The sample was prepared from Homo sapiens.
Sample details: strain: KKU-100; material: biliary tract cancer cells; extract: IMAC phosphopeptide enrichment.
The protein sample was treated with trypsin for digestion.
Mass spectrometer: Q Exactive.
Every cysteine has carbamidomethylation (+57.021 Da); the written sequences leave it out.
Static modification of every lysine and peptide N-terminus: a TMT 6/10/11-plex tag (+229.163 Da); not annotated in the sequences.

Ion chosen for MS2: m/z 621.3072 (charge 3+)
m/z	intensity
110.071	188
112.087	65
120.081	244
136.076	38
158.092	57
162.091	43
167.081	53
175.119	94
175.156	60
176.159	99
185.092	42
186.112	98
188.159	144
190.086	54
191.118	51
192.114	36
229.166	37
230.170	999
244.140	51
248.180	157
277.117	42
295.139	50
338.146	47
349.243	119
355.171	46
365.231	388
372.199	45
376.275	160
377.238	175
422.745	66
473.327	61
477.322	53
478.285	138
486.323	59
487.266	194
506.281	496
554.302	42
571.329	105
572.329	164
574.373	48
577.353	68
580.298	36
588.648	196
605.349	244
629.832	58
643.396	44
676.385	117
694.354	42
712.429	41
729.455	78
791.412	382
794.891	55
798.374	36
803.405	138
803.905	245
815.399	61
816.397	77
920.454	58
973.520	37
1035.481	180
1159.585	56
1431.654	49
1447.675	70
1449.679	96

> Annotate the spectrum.
| m/z | ion |
|---|---|
| 175.119 | y1 |
| 377.238 | b1 |
| 506.281 | b2 |
| 605.349 | b3 |
| 676.385 | b4 |
| 791.412 | b5 |
| 920.454 | b6 |
| 1035.481 | b7 |
| 158.092 | y1-NH3 |
| 244.140 | y2-H3PO4 |
| 372.199 | y3-H3PO4 |
| 729.455 | y4-H3PO4 |
| 365.231 | y4-H3PO4++ |
| 422.745 | y5-H3PO4++ |
| 973.520 | y6-H3PO4 |
| 487.266 | y6-H3PO4++ |
| 1159.585 | y8-H3PO4 |
| 580.298 | y8-H3PO4++ |
| 629.832 | y9-H3PO4++ |
| 694.354 | y10-H3PO4++ |
| 349.243 | a1 |
| 478.285 | a2 |
| 577.353 | a3 |
| 588.648 | parent-H3PO4+++ |
| 486.323 | internal-KQ |
| 112.087 | imm R-NH3 |
| 120.081 | imm F |
| 230.170 | whole tag |

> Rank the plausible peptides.
FEVADEDKQS[+79.9663]R [secure, 99%]

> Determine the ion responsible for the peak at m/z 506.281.
Ion b2 is the peak at m/z 506.281: the first 2 residues (FE), charge 1+.

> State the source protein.
Transmembrane protein 134 (TMEM134, Q9H6X4), residues 44 to 54.

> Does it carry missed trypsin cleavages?
1, namely after K8.